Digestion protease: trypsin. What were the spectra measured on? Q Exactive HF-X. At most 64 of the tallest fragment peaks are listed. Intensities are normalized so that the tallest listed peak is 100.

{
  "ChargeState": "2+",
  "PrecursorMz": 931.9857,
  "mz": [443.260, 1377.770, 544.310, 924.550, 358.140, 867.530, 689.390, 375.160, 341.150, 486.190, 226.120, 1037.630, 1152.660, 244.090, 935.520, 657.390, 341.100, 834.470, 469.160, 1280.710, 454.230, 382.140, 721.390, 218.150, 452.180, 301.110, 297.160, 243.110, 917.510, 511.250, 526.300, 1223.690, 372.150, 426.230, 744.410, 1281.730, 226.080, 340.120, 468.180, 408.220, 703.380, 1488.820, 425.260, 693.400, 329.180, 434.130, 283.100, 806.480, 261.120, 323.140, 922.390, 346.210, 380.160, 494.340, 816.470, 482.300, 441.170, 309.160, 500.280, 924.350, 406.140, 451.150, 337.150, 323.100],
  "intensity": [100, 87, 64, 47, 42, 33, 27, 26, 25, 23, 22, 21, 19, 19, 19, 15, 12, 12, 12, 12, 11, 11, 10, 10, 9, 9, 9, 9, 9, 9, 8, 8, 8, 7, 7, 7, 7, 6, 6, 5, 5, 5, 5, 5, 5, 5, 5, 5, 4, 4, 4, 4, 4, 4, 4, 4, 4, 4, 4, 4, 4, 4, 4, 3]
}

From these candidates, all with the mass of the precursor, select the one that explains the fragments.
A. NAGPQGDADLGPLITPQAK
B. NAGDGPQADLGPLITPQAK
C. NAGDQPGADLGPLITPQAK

Choice C, NAGDQPGADLGPLITPQAK. How many b and y ions does each candidate match? 11 for A, 12 for B and 16 for C.

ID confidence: 99%
Peak annotations: 443.260 y4+ | 1377.770 y14+ | 544.310 y5+ | 924.550 y9+ | 358.140 b4+ | 867.530 y8+ | 689.390 y14++ | 486.190 b5+ | 226.120 internal QP | 1037.630 y10+ | 1152.660 y11+ | 244.090 internal DQ | 657.390 y6+ | 469.160 b5-NH3+ | 1280.710 y13+ | 454.230 internal PGADL | 218.150 y2+ | 243.110 b3+ | 511.250 internal PGADLG | 526.300 y5-H2O+ | 1223.690 y12+ | 372.150 internal AGDQ | 426.230 y4-NH3+ | 744.410 y15-H2O++ | 226.080 b3-NH3+ | 340.120 b4-H2O+ | 468.180 b5-H2O+ | 1488.820 y15-NH3+ | 329.180 y3-NH3+ | 922.390 b10-NH3+ | 346.210 y3+